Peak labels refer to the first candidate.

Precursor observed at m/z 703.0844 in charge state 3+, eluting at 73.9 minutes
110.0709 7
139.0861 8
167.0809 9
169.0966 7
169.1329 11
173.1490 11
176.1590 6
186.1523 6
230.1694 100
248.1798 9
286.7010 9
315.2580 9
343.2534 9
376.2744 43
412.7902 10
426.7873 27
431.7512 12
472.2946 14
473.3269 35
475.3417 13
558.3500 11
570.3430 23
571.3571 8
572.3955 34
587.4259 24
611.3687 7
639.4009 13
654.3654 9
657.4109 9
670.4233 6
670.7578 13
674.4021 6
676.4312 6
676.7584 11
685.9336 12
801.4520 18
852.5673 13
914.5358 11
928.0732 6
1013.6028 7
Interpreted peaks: 230.17 [whole tag], 315.26 [a(1)], 343.25 [b(1)], 376.27 [y(1)], 472.29 [b(2)], 473.33 [y(2)], 571.36 [b(3)], 639.40 [y(4)-H3PO4], 670.42 [p-H3PO4 3+], 670.76 [p-H3PO4 3+ M+1], 685.93 [b(8) 2+], 801.45 [b(5)], 914.54 [b(6)], 1013.60 [b(7)]
Rank 1: (tmt)-LEVTEIVK(tmt)PS(ph)PK(tmt) 0.99
Modifications: a TMT 6/10/11-plex tag on the N-terminus, a TMT 6/10/11-plex tag on K8, phosphorylation on S10 and a TMT 6/10/11-plex tag on K12 | Formula: C85[13C]12H167N17[15N]3O28P | Calculated monoisotopic mass: 2106.2310 Da | Share of listed intensity explained: 49% | Bond coverage: 9 of 11 | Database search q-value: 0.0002 | Protein match: E3 ubiquitin-protein ligase RBBP6 (RBBP6, Q7Z6E9) | Location: 1170-1181 | Organism: Homo sapiens | Observed mass: 2106.231 Da | Order taken from the database: T4-E5, P9-S10

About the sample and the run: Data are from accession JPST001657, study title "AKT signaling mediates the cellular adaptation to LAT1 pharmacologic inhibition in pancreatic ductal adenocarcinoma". Sample species: Homo sapiens. The protein sample was treated with trypsin for digestion. Spectra were acquired on Q Exactive.